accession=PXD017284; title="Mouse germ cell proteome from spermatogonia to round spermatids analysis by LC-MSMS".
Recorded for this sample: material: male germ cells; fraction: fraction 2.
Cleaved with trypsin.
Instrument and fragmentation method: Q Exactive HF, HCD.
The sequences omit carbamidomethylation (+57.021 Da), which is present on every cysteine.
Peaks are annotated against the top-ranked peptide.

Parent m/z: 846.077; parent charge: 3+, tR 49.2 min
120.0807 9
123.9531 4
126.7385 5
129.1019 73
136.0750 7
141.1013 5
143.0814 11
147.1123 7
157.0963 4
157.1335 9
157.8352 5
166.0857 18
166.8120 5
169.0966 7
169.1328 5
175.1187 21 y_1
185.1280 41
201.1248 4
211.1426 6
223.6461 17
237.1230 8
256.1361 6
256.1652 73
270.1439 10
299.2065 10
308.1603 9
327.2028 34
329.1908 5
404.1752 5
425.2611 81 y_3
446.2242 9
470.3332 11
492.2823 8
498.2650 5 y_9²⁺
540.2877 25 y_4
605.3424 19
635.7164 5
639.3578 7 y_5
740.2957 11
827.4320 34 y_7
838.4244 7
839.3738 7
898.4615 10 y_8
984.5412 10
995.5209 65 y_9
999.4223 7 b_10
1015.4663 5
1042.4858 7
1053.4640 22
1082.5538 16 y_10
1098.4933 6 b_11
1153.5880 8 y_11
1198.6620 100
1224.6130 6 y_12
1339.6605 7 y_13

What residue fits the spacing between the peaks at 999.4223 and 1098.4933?
gap=99.0710; residue=valine (V); residue mass=99.0684

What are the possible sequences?
MKPPAACAGDVVDAASPASTVN(deam)HLR
Match confidence: 98%
Alternatives: none close